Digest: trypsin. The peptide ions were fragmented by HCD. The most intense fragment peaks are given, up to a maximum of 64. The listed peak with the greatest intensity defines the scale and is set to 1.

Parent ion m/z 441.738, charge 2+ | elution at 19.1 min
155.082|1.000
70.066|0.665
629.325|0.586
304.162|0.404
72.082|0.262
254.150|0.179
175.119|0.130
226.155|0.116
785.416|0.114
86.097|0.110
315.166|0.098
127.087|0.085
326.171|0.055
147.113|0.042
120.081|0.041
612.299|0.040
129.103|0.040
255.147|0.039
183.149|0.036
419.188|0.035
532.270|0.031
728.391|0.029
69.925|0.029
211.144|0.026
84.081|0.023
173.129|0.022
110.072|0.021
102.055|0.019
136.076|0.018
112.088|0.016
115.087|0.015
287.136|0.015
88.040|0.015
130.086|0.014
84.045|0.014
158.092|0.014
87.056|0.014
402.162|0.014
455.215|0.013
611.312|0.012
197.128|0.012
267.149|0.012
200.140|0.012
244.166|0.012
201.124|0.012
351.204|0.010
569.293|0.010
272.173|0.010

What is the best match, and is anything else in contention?
PGVPLDER, firm, 99%

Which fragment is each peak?
175.119	y1+
304.162	y2+
419.188	y3+
532.270	y4+
629.325	y5+
315.166	y5++
728.391	y6+
785.416	y7+
155.082	b2+
254.150	b3+
351.204	b4+
158.092	y1-NH3+
287.136	y2-NH3+
402.162	y3-NH3+
611.312	y5-H2O+
612.299	y5-NH3+
127.087	a2+
226.155	a3+
183.149	internal PL-CO
197.128	internal VP
211.144	internal PL
326.171	internal PLD
455.215	internal PLDE
70.066	immonium P
72.082	immonium V
84.045	immonium E-H2O
86.097	immonium L/I
88.040	immonium D
102.055	immonium E
112.088	immonium R-NH3

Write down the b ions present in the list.
b2, b3 and b4.

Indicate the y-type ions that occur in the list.
y1, y2, y3, y4, y5, y6 and y7.

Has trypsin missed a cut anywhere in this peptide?
Missed cleavages: none.